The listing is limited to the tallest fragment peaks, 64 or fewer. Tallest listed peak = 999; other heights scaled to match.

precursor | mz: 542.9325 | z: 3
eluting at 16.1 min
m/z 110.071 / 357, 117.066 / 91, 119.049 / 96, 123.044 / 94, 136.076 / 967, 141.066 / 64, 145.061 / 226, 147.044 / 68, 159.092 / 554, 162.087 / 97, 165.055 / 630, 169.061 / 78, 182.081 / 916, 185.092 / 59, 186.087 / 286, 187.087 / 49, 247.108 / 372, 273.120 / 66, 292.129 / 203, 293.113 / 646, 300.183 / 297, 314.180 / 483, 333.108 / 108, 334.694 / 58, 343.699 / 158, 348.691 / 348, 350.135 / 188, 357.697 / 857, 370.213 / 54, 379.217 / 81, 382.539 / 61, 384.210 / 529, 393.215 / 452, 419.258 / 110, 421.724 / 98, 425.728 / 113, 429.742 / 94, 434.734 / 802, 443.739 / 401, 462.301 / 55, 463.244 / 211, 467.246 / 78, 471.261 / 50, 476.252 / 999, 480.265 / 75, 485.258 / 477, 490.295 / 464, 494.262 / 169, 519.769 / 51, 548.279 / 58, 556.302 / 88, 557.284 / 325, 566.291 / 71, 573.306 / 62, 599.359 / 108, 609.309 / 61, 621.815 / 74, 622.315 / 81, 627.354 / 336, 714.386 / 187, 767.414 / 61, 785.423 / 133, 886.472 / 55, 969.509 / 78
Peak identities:
136.076  Imm-Y
182.081  y1
357.697  b4^2
434.734  b6-H2O^2
293.113  y2-NH3
159.092  Imm-W
384.210  b5-H2O^2
314.180  b3^2
485.258  b7-H2O^2
490.295  b2
393.215  b5^2
443.739  b6^2
110.071  Imm-H
348.691  b4-H2O^2
627.354  b3
186.087  internal GQ
145.061  internal SG
292.129  y2-H2O
350.135  y3-NH3
714.386  b4
494.262  b7^2
785.423  b5
419.258  b1
599.359  a3
117.066  internal SG-CO
622.315  b9-H2O^2 iso1
969.509  b7-H2O
621.815  b9-H2O^2
273.120  internal SGQ
767.414  b5-H2O
886.472  b6
462.301  a2
Match: (tmtpro)-NAHSATTWSGQY - 99%
Monoisotopic mass: 1625.7759 Da | Precursor error: -0.1 ppm | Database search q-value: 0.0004 | Protein match: Streptavidin (P22629) | Species: Streptomyces avidinii | Peptide ends: one end was not made by the enzyme | Order taken from the database: W8-Q11

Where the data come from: Material from Mus musculus was analysed. The sample: extract: streptavidin-enriched biotinylated proteins; fraction: fraction 5. Proteins were subjected to digestion with trypsin. Fragmentation: HCD.